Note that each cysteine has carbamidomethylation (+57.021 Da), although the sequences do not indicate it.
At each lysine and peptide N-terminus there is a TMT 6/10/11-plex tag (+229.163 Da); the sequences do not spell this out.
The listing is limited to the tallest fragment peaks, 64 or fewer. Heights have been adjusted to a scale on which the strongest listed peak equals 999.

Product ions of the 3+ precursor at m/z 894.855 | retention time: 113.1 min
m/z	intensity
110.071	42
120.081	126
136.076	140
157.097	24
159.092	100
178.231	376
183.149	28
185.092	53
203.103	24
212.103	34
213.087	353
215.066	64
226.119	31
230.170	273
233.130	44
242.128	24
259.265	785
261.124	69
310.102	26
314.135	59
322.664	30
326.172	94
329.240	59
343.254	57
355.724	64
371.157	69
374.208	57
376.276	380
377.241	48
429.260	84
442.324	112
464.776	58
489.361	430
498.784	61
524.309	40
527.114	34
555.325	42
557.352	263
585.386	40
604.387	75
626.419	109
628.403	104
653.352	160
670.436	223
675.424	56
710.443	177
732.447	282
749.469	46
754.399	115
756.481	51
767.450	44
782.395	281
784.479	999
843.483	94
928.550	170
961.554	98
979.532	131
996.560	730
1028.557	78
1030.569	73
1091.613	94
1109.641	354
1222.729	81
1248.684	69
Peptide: VIDLNPDLIIVWTTQGADIK
Est. probability: 99%
Modifications: only the fixed ones; Chemical formula: C118[13C]8H206N26[15N]2O35; Calculated mass: 2681.5409 Da; Matched intensity: 58%; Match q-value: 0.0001; From protein: Iron(3+)-hydroxamate-binding protein FhuD (fhuD, P37580); Protein's organism: Bacillus subtilis; Observed mass: 2681.543 Da
Peaks accounted for:
110.071	42	n/a
120.081	126	n/a
136.076	140	n/a
157.097	24	n/a
159.092	100	imm(W)
178.231	376	n/a
183.149	28	n/a
185.092	53	int(PD-CO)
203.103	24	int(TT)
212.103	34	int(NP)
213.087	353	int(PD)
215.066	64	n/a
226.119	31	n/a
230.170	273	tag ion
233.130	44	n/a
242.128	24	n/a
259.265	785	n/a
261.124	69	n/a
310.102	26	n/a
314.135	59	n/a
322.664	30	n/a
326.172	94	int(PDL)
329.240	59	b1+
343.254	57	n/a
355.724	64	n/a
371.157	69	n/a
374.208	57	n/a
376.276	380	y1+
377.241	48	n/a
429.260	84	n/a
442.324	112	b2+
464.776	58	n/a
489.361	430	y2+
498.784	61	n/a
524.309	40	n/a
527.114	34	n/a
555.325	42	n/a
557.352	263	b3+
585.386	40	n/a
604.387	75	y3+
626.419	109	n/a
628.403	104	n/a
653.352	160	n/a
670.436	223	b4+
675.424	56	y4+
710.443	177	n/a
732.447	282	y5+
749.469	46	n/a
754.399	115	n/a
756.481	51	a5+
767.450	44	b5-NH3+
782.395	281	n/a
784.479	999	b5+
843.483	94	y6-NH3+
928.550	170	n/a
961.554	98	y7+
979.532	131	b7-NH3+
996.560	730	b7+
1028.557	78	n/a
1030.569	73	n/a
1091.613	94	n/a
1109.641	354	b8+
1222.729	81	b9+
1248.684	69	y9+

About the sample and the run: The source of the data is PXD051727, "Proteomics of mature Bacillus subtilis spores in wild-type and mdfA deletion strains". Taxon: Bacillus subtilis PY79. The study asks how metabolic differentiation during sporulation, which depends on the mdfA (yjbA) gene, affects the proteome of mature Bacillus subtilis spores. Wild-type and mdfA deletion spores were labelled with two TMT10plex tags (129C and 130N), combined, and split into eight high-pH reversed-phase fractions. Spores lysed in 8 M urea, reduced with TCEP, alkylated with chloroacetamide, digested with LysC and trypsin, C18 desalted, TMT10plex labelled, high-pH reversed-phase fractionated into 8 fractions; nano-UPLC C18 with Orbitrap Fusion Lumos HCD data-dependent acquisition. Recorded for this sample: strain: PY79; material: mature spores; extract: high pH reversed-phase peptide fraction; fraction: 6. Proteins were subjected to digestion with trypsin.